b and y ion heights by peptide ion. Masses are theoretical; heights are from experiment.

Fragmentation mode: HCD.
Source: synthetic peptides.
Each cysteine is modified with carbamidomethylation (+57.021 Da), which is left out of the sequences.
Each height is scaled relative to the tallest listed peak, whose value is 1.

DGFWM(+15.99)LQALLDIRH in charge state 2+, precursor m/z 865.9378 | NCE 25
156.0768 0.600 y1
312.1779 0.670 y2
320.1241 0.320 b3
425.2619 0.870 y3
506.2034 0.220 b4
540.2889 0.830 y4
613.3397 0.230 y10++
653.2388 0.500 b5
653.3729 0.870 y5
706.3794 0.910 y11++
766.3229 0.410 b6
766.4570 0.550 y6
779.9136 0.280 y12++
808.4243 0.560 y13++
837.4941 1.000 y7
894.3815 0.290 b7
1191.5867 0.250 b10
1225.6721 0.590 y10
1306.6136 0.180 b11
1575.7988 0.280 b13

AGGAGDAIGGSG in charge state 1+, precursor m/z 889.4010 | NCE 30
129.0659 0.022 b2
163.0713 0.022 y2
186.0873 0.077 b3
220.0928 0.033 y3
257.1244 0.154 b4
277.1143 0.088 y4
314.1459 0.110 b5
390.1983 0.187 y5
429.1729 0.483 b6
461.2354 0.121 y6
500.2100 1.000 b7
576.2624 0.011 y7
613.2940 0.319 b8
633.2839 0.033 y8
670.3155 0.066 b9
727.3369 0.033 b10
761.3424 0.033 y10
814.3690 0.033 b11

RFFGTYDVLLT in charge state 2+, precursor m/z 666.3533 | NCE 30
120.0655 0.100 y1
233.1496 0.300 y2
304.1768 0.020 b2
346.2336 0.010 y3
386.6925 0.010 b6++
444.2060 0.190 b7++
451.2452 0.030 b3
493.7402 0.090 b8++
550.2822 0.040 b9++
609.3143 0.100 b5
772.3777 0.050 b6
887.4046 0.900 b7
986.4730 1.000 b8
1099.5571 0.950 b9
1212.6411 0.050 b10

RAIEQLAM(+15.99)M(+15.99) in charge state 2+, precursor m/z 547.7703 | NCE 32
166.0532 0.770 y1
228.1455 0.020 b2
299.6690 0.070 b5++
313.0887 0.950 y2
341.2296 0.110 b3
356.2110 0.150 b6++
384.1258 0.270 y3
391.7296 0.110 b7++
465.2473 0.020 b8++
470.2722 0.250 b4
497.2098 0.060 y4
598.3307 0.550 b5
625.2684 0.010 y5
711.4148 0.640 b6
782.4519 1.000 b7
929.4873 0.330 b8

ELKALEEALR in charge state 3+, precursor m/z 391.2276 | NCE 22
175.1190 0.310 y1
180.1237 0.060 y3++
243.1339 0.020 b2
244.6450 0.020 y4++
288.2030 0.390 y2
309.1663 0.020 y5++
359.2401 0.840 y3
442.2660 0.060 b4
465.2744 0.160 y8++
488.2827 1.000 y4
521.8164 0.040 y9++
555.3501 0.030 b5
617.3253 0.180 y5
684.3926 0.020 b6
801.4465 0.020 y7

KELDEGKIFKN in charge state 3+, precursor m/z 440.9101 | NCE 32
133.0608 1.000 y1
258.1448 0.071 b2
261.1557 0.571 y2
353.7159 0.107 y6++
371.2289 0.107 b3
400.7111 0.214 b7++
408.2242 0.429 y3
418.2372 0.107 y7++
457.2531 0.071 b8++
486.2558 0.214 b4
521.3082 0.250 y4
530.7873 0.071 b9++
532.2928 0.107 y9++
672.3199 0.179 b6
706.4246 0.107 y6
800.4149 0.250 b7
835.4672 0.071 y7
950.4942 0.179 y8